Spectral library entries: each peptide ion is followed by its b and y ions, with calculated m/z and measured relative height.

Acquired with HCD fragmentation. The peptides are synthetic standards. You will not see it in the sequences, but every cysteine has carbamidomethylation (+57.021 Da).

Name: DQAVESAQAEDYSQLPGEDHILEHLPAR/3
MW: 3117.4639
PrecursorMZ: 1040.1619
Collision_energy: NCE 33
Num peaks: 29
175.12 38 y1
244.09 96 b2
315.13 99 b3
343.21 35 y3
414.20 16 b4
456.29 14 y4
543.24 5 b5
593.35 18 y5
722.39 15 y6
742.39 43 y13^2
798.93 11 y14^2
835.48 18 y7
906.47 10 y16^2
948.56 7 y8
988.01 14 y17^2
1045.52 7 y18^2
1085.62 32 y9
1110.04 9 y19^2
1145.56 12 y20^2
1200.65 12 y10
1209.59 7 y21^2
1245.11 17 y22^2
1288.62 14 y23^2
1353.14 18 y24^2
1386.71 9 y12
1402.68 9 y25^2
1438.20 6 y26^2
1483.77 100 y13
1596.85 11 y14

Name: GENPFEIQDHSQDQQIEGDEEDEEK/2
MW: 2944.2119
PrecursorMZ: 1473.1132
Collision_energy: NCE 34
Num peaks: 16
147.11 17 y1
187.07 16 b2
276.16 22 y2
301.11 19 b3
405.20 33 y3
520.22 51 y4
649.27 43 y5
674.28 27 b6
778.31 55 y6
787.36 24 b7
893.34 28 y7
950.36 100 y8
1079.40 81 y9
1192.49 70 y10
1448.60 21 y12
1753.74 19 b15

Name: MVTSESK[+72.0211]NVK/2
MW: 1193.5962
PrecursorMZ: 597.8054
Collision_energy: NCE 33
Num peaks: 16
147.11 7 y1
231.12 27 b2
246.18 3 y2
332.16 7 b3
360.22 11 y3
418.20 3 b7^2
419.20 1 b4
432.23 2 y7^2
482.75 2 y8^2
532.29 1 y9^2
560.34 6 y4
647.37 24 y5
776.41 20 y6
863.45 38 y7
964.49 100 y8
1063.56 14 y9

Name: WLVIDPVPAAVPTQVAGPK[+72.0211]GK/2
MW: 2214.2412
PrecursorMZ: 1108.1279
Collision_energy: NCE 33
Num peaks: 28
147.11 2 y1
204.13 1 y2
300.17 93 b2
399.24 48 b3
501.30 14 y4
512.32 6 b4
527.80 2 y10^2
558.32 24 y5
627.35 7 b5
629.36 25 y6
696.90 9 y14^2
724.40 3 b6
728.43 10 y7
823.47 7 b7
856.49 2 y8
957.54 2 y9
958.55 2 y19^2
1054.59 100 y10
1062.60 2 b10
1153.66 13 y11
1161.67 2 b11
1224.69 10 y12
1295.73 3 y13
1392.78 78 y14
1491.85 3 y15
1588.91 29 y16
1703.93 9 y17
1817.02 2 y18

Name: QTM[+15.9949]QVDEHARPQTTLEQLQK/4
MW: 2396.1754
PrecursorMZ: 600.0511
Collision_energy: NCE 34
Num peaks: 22
147.11 100 y1
230.11 16 b2
275.17 27 y2
377.15 18 b3
388.26 17 y3
516.31 16 y4
517.29 21 y13^3
560.30 16 y14^3
598.64 21 y15^3
631.67 25 y16^3
645.36 33 y5
670.65 11 b17^3
671.38 10 y11^2
706.90 38 y12^2
723.36 9 y18^3
758.44 32 y6
775.43 23 y13^2
839.95 17 y14^2
859.49 12 y7
897.46 30 y15^2
941.44 11 b16^2
960.54 10 y8

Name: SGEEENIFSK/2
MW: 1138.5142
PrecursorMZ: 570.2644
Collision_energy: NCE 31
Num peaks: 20
145.06 100 b2
147.11 45 y1
234.14 87 y2
274.10 45 b3
369.20 3 y6^2
381.21 96 y3
403.15 11 b4
433.72 1 y7^2
494.30 35 y4
526.75 1 y9^2
532.19 3 b5
608.34 43 y5
646.23 2 b6
737.38 59 y6
759.32 11 b7
866.43 84 y7
906.38 1 b8
993.42 1 b9
995.47 18 y8
1052.49 10 y9

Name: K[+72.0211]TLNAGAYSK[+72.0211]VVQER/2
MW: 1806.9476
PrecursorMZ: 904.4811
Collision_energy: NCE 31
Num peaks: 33
175.12 36 y1
302.17 57 b2
304.16 17 y2
415.26 39 b3
432.22 31 y3
446.23 1 b8^2
459.26 2 y7^2
529.30 16 b4
531.29 42 y4
540.79 2 y8^2
576.31 1 y9^2
600.34 29 b5
604.82 1 y10^2
630.36 26 y5
639.34 4 b11^2
640.34 6 y11^2
657.36 2 b6
697.36 1 y12^2
728.39 3 b7
817.43 1 b14^2
830.47 13 y6
891.46 1 b8
917.51 49 y7
978.49 2 b9
1080.57 61 y8
1151.61 21 y9
1178.61 1 b10
1208.63 100 y10
1277.67 1 b11
1279.66 44 y11
1393.71 38 y12
1506.79 18 y13
1607.84 6 y14

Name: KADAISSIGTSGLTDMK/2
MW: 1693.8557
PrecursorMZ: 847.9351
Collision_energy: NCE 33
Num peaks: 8
147.11 53 y1
200.14 17 b2
315.17 10 b3
386.20 24 b4
499.29 11 b5
843.46 100 b9
1031.54 18 b11
1196.58 18 y12

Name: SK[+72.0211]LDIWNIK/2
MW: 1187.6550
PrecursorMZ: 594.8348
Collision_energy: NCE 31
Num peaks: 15
147.11 46 y1
260.20 11 y2
288.16 100 b2
374.24 20 y3
401.24 16 b3
465.24 12 b7^2
516.27 16 b4
551.32 12 y8^2
560.32 31 y4
673.40 27 y5
788.43 54 y6
815.43 6 b6
901.51 89 y7
929.47 4 b7
1042.56 1 b8

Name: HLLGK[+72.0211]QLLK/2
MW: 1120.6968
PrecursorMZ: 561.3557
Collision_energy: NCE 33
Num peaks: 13
147.11 58 y1
251.15 78 b2
260.20 23 y2
311.19 9 b5^2
364.23 12 b3
373.28 8 y3
375.22 16 b6^2
621.37 9 b5
749.43 22 b6
758.48 30 y6
862.51 17 b7
871.56 100 y7
984.65 41 y8